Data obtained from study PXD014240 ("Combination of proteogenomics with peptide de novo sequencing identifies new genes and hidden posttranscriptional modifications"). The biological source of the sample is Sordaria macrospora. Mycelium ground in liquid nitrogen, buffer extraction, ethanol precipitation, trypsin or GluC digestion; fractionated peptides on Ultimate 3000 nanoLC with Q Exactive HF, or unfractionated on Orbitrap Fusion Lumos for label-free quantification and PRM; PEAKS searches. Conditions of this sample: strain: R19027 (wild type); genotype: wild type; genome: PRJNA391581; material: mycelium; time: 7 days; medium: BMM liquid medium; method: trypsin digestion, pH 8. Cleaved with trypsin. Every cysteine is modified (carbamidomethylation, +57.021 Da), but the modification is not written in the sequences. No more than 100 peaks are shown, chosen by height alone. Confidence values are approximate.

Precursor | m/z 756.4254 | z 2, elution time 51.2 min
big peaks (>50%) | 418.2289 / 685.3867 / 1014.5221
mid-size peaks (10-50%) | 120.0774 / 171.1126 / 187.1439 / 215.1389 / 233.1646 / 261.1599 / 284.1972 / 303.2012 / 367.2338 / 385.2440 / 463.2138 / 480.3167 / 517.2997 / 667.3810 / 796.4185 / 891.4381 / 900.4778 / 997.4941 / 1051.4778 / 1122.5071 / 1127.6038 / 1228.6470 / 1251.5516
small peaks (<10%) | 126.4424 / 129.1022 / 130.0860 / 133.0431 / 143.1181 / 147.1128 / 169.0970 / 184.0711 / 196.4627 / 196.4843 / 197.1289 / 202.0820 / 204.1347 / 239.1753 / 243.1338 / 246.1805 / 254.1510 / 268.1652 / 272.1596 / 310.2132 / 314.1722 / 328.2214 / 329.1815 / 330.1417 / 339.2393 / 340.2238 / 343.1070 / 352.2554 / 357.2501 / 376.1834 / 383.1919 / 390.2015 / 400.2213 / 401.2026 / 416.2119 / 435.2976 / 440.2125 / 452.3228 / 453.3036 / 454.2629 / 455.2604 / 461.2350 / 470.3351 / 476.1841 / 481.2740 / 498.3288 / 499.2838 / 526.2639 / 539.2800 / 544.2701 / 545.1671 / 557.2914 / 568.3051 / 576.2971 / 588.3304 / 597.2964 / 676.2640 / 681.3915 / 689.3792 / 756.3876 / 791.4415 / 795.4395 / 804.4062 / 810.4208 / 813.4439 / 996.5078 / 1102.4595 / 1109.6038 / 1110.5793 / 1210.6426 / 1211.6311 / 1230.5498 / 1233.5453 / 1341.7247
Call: GLITINSQPAVN(deam)GVK
Certainty: high
Mods: deamidation on N12
Theoretical neutral mass: 1510.8355 Da
Error: +0.5 ppm
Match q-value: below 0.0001
Residues the ladder does not order: G1-L2
Identified fragments: 129.1022 is y1-H2O | 130.0860 is y1-NH3 | 143.1181 is a2 | 147.1128 is y1 | 169.0970 is internal-PA | 171.1126 is b2 | 184.0711 is internal-NS-H2O | 187.1439 is internal-IT-CO | 197.1289 is internal-IT-H2O | 202.0820 is internal-NS | 215.1389 is internal-IT | 246.1805 is y2 | 268.1652 is internal-PAV | 284.1972 is b3 | 303.2012 is y3 | 310.2132 is internal-LIT-H2O | 328.2214 is internal-LIT | 329.1815 is internal-TIN | 330.1417 is internal-NSQ | 357.2501 is a4 | 367.2338 is b4-H2O | 383.1919 is internal-PAVN(deam) | 385.2440 is b4 | 400.2213 is y4-H2O | 401.2026 is y4-NH3 | 416.2119 is internal-TINS | 418.2289 is y4 | 440.2125 is internal-PAVN(deam)G | 470.3351 is a5 | 480.3167 is b5-H2O | 498.3288 is b5 | 517.2997 is y5 | 539.2800 is internal-PAVN(deam)GV | 588.3304 is y6 | 681.3915 is b7-H2O | 685.3867 is y7 | 796.4185 is y8-NH3 | 813.4439 is y8 | 900.4778 is y9 | 996.5078 is y10-H2O | 997.4941 is y10-NH3 | 1014.5221 is y10 | 1109.6038 is y11-H2O | 1110.5793 is y11-NH3 | 1127.6038 is y11 | 1210.6426 is y12-H2O | 1211.6311 is y12-NH3 | 1228.6470 is y12 | 1341.7247 is y13